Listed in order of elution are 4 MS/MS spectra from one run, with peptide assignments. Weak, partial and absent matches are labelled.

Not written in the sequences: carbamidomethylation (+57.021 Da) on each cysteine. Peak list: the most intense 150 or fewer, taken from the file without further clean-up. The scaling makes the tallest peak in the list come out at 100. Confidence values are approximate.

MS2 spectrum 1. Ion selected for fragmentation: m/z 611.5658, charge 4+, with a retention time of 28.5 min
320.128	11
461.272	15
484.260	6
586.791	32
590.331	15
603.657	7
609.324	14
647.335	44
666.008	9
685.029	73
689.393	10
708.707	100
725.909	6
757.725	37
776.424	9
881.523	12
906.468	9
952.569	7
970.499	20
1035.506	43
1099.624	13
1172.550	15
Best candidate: GDFAIDIGRNVIHGSDSVESARK
Estimated confidence: very likely
Fragment assignments: 590.331 y5 | 689.393 y6 | 776.424 y7 | 1035.506 y10 | 1172.550 y11 | 586.791 y11²⁺ | 970.499 y18²⁺ | 647.335 y18³⁺ | 685.029 y19³⁺ | 708.707 y20³⁺ | 757.725 y21³⁺ | 320.128 b3

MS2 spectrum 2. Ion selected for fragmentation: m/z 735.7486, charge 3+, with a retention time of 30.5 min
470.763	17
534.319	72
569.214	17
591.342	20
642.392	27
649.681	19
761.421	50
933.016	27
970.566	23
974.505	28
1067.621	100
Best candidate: VLQNDIDLLNPPAELEKRK
Estimated confidence: toss-up
Fragment assignments: 970.566 y8 | 1067.621 y9 | 534.319 y9²⁺ | 591.342 y10²⁺ | 933.016 y16²⁺

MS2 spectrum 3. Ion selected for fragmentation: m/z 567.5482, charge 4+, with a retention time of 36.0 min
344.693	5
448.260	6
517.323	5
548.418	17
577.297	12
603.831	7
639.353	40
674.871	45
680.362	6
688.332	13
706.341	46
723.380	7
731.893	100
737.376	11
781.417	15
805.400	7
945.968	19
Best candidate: KTFAEEVNAAFRDAAEKELK
Estimated confidence: very likely
Fragment assignments: 603.831 y10²⁺ | 639.353 y11²⁺ | 674.871 y12²⁺ | 731.893 y13²⁺ | 781.417 y14²⁺ | 945.968 y17²⁺ | 448.260 b4 | 577.297 b5 | 706.341 b6 | 805.400 b7 | 723.380 y13-NH3²⁺ | 688.332 b6-H2O

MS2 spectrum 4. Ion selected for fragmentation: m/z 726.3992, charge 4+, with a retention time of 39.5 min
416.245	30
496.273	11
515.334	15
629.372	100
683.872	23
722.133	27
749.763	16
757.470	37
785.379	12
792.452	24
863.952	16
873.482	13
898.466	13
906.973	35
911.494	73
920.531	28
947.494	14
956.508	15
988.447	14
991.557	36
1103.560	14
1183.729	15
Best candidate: AVDKDELTVEERNLLSVAYKNVIGAR
Estimated confidence: very likely
Fragment assignments: 515.334 y5 | 629.372 y6 | 757.470 y7 | 920.531 y8 | 911.494 y24³⁺ | 683.872 y24⁴⁺ | 906.973 b16²⁺ | 956.508 b17²⁺ | 898.466 b16-NH3²⁺ | 947.494 b17-H2O²⁺

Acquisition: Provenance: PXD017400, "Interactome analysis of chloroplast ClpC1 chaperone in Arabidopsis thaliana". The sample material stems from Arabidopsis thaliana. Strep-Tactin XT affinity purification, SDS-PAGE, 6 gel slices per lane, in-gel trypsin digestion, nanoLC C18 100 min gradient, Q Exactive data-dependent MS/MS. Sample details: material: rosette leaf, StrepTactin affinity eluate. The protein sample was treated with trypsin for digestion. Acquisition was done on Q Exactive.